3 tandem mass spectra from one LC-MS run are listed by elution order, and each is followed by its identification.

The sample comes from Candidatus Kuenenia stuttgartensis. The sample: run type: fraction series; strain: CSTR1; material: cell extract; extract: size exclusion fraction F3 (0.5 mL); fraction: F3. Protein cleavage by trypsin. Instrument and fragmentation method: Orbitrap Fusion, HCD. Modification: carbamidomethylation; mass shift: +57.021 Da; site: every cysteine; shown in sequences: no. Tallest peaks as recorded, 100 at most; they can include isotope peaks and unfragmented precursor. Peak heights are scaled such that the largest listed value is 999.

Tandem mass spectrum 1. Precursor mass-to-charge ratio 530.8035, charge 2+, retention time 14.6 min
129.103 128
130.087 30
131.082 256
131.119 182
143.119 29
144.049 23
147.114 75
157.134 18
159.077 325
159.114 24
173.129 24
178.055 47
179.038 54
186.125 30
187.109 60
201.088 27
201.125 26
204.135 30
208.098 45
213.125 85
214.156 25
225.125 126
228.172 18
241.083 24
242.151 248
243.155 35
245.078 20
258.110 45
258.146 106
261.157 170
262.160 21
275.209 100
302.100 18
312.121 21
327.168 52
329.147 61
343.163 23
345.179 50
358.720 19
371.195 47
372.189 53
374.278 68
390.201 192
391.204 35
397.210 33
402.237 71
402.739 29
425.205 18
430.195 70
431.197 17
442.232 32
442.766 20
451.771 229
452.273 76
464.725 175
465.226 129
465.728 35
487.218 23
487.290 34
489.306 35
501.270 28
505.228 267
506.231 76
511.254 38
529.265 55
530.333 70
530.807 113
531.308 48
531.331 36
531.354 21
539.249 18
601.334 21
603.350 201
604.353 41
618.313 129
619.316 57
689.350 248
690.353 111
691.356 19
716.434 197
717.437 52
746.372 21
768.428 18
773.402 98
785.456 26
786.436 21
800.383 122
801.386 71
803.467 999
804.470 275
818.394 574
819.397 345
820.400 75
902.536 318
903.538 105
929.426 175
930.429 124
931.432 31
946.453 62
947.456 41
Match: SAVSINDVKK (secure)
Ions assigned:
129.103: y1-H2O+
130.087: y1-NH3+
131.082: a2+
147.114: y1+
159.077: b2+
159.114: int VS-CO
173.129: int SI-CO
187.109: int VS
201.125: int SI
228.172: int VK
258.146: b3+
275.209: y2+
327.168: b4-H2O+
329.147: int NDV
343.163: int IND
345.179: b4+
358.720: y6++
374.278: y3+
402.237: y7++
402.739: y7++ 13C
430.195: int SIND
431.197: int SIND 13C
442.766: y8-H2O++
451.771: y8++
452.273: y8++ 13C
487.290: y9++
489.306: y4+
530.807: p++
531.308: p++ 13C
603.350: y5+
604.353: y5+ 13C
716.434: y6+
717.437: y6+ 13C
785.456: y7-H2O+
786.436: y7-NH3+
803.467: y7+
804.470: y7+ 13C
902.536: y8+
903.538: y8+ 13C
Likely interfering peptide: IQEAIDEGGK [z=2] - y2+ 204.135, b2+ 242.151, y3+ 261.157, b3+ 371.195, y4+ 390.201, b4+ 442.232, y5+ 505.228, y6+ 618.313, y7+ 689.350, y8+ 818.394, y9+ 946.453

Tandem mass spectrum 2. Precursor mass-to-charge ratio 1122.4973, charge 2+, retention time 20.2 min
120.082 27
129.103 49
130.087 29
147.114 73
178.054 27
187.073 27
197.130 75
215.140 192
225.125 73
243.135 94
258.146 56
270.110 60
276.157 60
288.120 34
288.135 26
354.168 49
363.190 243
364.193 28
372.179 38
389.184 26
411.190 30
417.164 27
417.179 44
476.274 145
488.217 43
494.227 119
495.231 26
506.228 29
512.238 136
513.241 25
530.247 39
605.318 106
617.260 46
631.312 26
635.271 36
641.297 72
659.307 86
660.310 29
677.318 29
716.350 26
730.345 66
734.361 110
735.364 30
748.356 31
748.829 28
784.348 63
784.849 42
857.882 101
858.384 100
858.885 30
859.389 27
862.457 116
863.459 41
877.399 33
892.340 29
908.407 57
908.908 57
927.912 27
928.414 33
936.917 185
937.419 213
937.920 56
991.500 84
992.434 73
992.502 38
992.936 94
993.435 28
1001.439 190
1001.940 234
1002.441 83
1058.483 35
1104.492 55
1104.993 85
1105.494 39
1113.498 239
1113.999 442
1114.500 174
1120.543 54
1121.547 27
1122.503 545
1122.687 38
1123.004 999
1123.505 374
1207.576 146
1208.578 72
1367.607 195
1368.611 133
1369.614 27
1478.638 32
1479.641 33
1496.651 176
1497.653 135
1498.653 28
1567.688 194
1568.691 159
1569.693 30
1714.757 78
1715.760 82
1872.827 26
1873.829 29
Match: EIEGTFAECSEEKEELSEK (secure)
Ions assigned:
120.082: Imm-F
129.103: y1-H2O+
130.087: y1-NH3+
147.114: y1+
187.073: int EG
215.140: a2+
225.125: b2-H2O+
243.135: b2+
258.146: y2-H2O+
270.110: int EGT-H2O
276.157: y2+
288.120: int EGT
354.168: b3-H2O+
363.190: y3+
364.193: y3+ 13C
372.179: b3+
411.190: b4-H2O+
476.274: y4+
512.238: b5-H2O+
513.241: b5-H2O+ 13C
530.247: b5+
605.318: y5+
659.307: b6-H2O+
660.310: b6-H2O+ 13C
677.318: b6+
716.350: y6-H2O+
730.345: b7-H2O+
734.361: y6+
735.364: y6+ 13C
748.356: b7+
748.829: y12++
784.348: y13++
784.849: y13++ 13C
857.882: y14++
858.384: y14++ 13C
858.885: y14++ 13C2
859.389: y14++ 13C3
862.457: y7+
863.459: y7+ 13C
877.399: b8+
908.407: y15++
908.908: y15++ 13C
927.912: y16-H2O++
928.414: y16-H2O++ 13C
936.917: y16++
937.419: y16++ 13C
937.920: y16++ 13C2
991.500: y8+
992.434: y17-H2O++
992.502: y8+ 13C
992.936: y17-H2O++ 13C
993.435: y17-H2O++ 13C2
1001.439: y17++
1001.940: y17++ 13C
1002.441: y17++ 13C2
1113.498: p-H2O++
1113.999: p-NH3++
1114.500: p-NH3++ 13C
1120.543: y9+
1121.547: y9+ 13C
1122.503: p++
1123.004: p++ 13C
1123.505: p++ 13C2
1207.576: y10+
1208.578: y10+ 13C
1367.607: y11+
1368.611: y11+ 13C
1369.614: y11+ 13C2
1478.638: y12-H2O+
1479.641: y12-H2O+ 13C
1496.651: y12+
1497.653: y12+ 13C
1498.653: y12+ 13C2
1567.688: y13+
1568.691: y13+ 13C
1569.693: y13+ 13C2
1714.757: y14+
1715.760: y14+ 13C
1872.827: y16+
1873.829: y16+ 13C

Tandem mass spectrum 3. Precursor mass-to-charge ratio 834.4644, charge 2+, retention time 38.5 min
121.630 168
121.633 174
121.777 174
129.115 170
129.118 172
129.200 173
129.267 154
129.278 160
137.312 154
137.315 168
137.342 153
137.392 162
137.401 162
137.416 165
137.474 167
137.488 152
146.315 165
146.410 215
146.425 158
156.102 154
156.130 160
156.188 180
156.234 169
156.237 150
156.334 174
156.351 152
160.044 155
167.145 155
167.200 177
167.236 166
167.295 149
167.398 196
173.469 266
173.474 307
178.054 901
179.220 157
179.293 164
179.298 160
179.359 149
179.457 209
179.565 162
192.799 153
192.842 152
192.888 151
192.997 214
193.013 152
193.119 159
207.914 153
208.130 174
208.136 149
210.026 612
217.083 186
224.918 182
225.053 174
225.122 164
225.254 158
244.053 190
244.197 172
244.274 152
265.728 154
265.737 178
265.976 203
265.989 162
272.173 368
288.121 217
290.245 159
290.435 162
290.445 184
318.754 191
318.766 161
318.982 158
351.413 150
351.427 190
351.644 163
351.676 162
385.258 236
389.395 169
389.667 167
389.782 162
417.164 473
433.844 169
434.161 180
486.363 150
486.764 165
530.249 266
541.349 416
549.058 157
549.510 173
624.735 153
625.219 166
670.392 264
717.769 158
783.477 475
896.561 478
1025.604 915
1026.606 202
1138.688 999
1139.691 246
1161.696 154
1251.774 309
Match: SEAEIIEIIEGVIPR (secure)
Ions assigned:
129.115: Imm-R
217.083: b2+
272.173: y2+
288.121: b3+
385.258: y3+
417.164: b4+
530.249: b5+
541.349: y5+
670.392: y6+
783.477: y7+
896.561: y8+
1025.604: y9+
1026.606: y9+ 13C
1138.688: y10+
1139.691: y10+ 13C
1251.774: y11+